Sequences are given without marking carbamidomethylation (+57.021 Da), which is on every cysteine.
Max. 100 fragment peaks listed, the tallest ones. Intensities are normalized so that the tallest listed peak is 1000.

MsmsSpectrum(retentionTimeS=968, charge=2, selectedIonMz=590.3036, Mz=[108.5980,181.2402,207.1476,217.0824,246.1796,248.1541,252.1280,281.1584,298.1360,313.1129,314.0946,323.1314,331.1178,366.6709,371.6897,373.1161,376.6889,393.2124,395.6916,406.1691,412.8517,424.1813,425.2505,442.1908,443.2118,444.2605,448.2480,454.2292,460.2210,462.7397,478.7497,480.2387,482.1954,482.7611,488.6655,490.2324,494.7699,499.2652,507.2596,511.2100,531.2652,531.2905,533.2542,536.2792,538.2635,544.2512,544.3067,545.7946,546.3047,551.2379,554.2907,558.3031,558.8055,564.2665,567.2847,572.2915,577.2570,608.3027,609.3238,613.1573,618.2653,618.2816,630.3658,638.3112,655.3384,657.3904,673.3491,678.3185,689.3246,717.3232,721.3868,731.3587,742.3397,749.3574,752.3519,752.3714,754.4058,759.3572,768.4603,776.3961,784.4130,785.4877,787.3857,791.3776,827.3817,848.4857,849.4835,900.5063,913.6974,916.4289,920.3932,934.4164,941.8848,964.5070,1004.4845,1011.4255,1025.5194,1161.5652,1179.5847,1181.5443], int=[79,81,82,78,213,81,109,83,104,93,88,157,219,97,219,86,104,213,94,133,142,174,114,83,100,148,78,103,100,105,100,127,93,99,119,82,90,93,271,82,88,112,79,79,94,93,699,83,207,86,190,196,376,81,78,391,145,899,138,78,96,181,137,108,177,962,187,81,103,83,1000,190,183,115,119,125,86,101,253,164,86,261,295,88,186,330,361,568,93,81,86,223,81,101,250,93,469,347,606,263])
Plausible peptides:
1. TNDKITNM[+15.9949]VK, probability 0.99
Molecular formula: C48H86N14O18S
Mass error: -3.3 ppm
Bond coverage: 7 of 9
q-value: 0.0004
Measured neutral mass: 1178.593 Da
Order not shown by the fragments: T1-N2, V9-K10
Interpreted peaks: y(2) (246.1796) | b(3)-H2O (313.1129) | b(3)-NH3 (314.0946) | b(3) (331.1178) | y(3) (393.2124) | y(7)^2+ (425.2505) | b(4)-NH3 (442.1908) | y(8)^2+ (482.7611) | y(4)-NH3 (490.2324) | y(4) (507.2596) | y(9)-NH3^2+ (531.2652) | a(5) (544.3067) | b(5)-H2O (554.2907) | p-CH4SO^2+ (558.3031) | b(5) (572.2915) | y(5) (608.3027) | b(6)-H2O (655.3384) | y(6)-CH4SO (657.3904) | b(6) (673.3491) | y(6) (721.3868) | y(7)-CH4SO (785.4877) | b(7) (787.3857) | y(7) (849.4835) | y(8)-CH4SO (900.5063) | b(8)-H2O (916.4289) | b(8) (934.4164) | y(8) (964.5070)

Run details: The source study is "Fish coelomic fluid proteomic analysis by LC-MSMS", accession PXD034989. Proteins were digested with trypsin. Measured on timsTOF Pro.